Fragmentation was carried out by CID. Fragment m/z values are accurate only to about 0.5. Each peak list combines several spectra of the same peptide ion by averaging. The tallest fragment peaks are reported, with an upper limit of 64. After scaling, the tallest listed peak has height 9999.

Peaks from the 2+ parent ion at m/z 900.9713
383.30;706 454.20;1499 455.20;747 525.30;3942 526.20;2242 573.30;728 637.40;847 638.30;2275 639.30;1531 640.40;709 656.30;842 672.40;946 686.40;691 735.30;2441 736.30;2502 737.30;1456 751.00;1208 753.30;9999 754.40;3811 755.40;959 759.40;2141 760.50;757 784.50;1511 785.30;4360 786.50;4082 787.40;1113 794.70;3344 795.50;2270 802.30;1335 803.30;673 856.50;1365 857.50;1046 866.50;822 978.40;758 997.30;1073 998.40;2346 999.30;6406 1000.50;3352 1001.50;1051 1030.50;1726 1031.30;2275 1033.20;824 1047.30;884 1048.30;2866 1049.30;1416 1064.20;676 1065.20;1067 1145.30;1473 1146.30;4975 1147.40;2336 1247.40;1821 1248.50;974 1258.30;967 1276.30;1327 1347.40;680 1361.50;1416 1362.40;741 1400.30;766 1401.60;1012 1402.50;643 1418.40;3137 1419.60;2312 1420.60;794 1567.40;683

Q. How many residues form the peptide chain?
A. Length: 17 residues.

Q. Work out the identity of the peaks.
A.
454.20 → y4
525.30 → y5
656.30 → y6
753.30 → y7
999.30 → y9
1146.30 → y10
1247.40 → y11
1361.50 → y12
1418.40 → y13
759.40 → y14(2+)
794.70 → y15(2+)
383.30 → b4
802.30 → b8
1048.30 → b10
1145.30 → b11
1276.30 → b12
1347.40 → b13
1567.40 → b15
1400.30 → y13-H2O
638.30 → b7-NH3
785.30 → b8-NH3
1030.50 → b10-H2O
1031.30 → b10-NH3
754.40 → y7 iso1
803.30 → b8 iso1
1049.30 → b10 iso1
1147.40 → y10 iso1
1248.50 → y11 iso1
1362.40 → y12 iso1
1419.60 → y13 iso1

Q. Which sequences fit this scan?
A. LVAVGNTFVFPMAGYSK, probability 99%

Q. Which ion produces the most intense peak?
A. You are looking at y7 at m/z 753.30, which corresponds to the last 7 residues (PMAGYSK), charge 1+.

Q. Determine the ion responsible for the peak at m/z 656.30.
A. m/z 656.30 is assigned as y6, that is, the last 6 residues (MAGYSK), charge 1+.